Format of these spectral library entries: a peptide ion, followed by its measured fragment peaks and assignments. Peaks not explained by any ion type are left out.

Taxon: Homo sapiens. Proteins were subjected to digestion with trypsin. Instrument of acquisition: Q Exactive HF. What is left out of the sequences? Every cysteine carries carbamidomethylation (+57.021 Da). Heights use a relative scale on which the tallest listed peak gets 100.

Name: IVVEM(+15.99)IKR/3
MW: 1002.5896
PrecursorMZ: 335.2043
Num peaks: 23
112.087 13 immonium R-NH3
157.109 7 y1-H2O
158.093 9 y1-NH3
175.119 100 y1
185.165 42 a2
213.161 5 b2
282.173 9 y4++
303.217 11 y2
314.693 10 y5-CH4SO++
329.195 15 prec-H2O+++
337.687 14 y5-H2O++
346.693 12 y5++
364.227 18 y6-CH4SO++
396.226 27 y6++
416.300 14 y3
441.266 42 b4
445.762 6 y7++
499.338 34 y4-CH4SO
563.339 17 y4
628.378 60 y5-CH4SO
692.377 33 y5
727.452 10 y6-CH4SO
791.450 10 y6
Match confidence: 99%

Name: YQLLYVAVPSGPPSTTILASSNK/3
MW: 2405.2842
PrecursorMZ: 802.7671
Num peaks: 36
129.102 68 y1-H2O
130.087 18 y1-NH3
136.076 100 immonium Y
147.113 30 y1
224.103 32 int(PSG-H2O)
242.114 23 int(PSG)
261.160 36 y2
292.130 65 b2
330.176 24 y3-H2O
334.178 17 int(YVA)
348.191 31 y3
390.242 15 int(LLY)
405.213 36 b3
435.219 28 y4
447.260 15 int(LYVA)
506.257 25 y5
518.296 22 b4
559.804 13 y11++
599.332 13 y12-H2O++
608.333 99 y12++
619.338 39 y6
636.846 15 y13++
681.364 26 b5
728.884 68 y15++
732.424 15 y7
780.428 24 b6
833.468 29 y8
851.472 28 b7
934.510 20 y9
950.525 20 b8
1021.549 23 y10
1118.606 84 y11
1215.662 43 y12
1272.675 30 y13
1359.709 28 y14
1456.762 53 y15
Match confidence: 99%